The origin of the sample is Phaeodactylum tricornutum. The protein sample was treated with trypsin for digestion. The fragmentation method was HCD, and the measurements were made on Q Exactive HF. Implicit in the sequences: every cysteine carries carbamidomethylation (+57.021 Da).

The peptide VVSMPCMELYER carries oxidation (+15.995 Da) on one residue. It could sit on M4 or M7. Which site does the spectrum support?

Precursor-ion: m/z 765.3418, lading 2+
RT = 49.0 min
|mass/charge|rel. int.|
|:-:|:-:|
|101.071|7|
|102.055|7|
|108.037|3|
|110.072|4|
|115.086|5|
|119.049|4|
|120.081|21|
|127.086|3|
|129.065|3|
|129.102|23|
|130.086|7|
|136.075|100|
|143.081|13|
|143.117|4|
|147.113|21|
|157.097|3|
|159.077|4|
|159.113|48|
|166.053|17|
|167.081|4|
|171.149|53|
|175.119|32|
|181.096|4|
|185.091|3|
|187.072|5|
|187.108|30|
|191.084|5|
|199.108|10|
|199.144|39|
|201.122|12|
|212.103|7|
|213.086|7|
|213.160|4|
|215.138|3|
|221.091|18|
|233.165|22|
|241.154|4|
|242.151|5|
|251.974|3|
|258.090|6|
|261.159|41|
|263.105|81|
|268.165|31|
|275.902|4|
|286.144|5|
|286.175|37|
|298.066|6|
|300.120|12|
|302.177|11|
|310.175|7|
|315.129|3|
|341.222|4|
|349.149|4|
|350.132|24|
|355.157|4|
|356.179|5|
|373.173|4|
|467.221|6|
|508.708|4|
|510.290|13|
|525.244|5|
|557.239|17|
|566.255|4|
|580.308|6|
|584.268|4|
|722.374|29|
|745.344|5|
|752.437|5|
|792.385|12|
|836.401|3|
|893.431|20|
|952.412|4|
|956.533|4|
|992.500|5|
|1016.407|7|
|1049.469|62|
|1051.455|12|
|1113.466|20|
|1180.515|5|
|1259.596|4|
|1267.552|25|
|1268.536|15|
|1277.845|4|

Localized to M7: VVSMPCM[Oxidation]ELYER. y8^2 at 557.239, y7 at 1016.407 and y8 at 1113.466 can be matched with the modification on M7, but not with it on M4.

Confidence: very strong, 99%
Annotated peaks:
102.055 E immonium
136.075 Y immonium
171.149 a2
175.119 y1
199.144 b2
268.165 b3-H2O
286.175 b3
467.221 y3
508.708 y7^2
557.239 y8^2
580.308 y4
792.385 y6-CH4SO
952.412 y7-CH4SO
1016.407 y7
1049.469 y8-CH4SO
1113.466 y8
1180.515 y9-CH4SO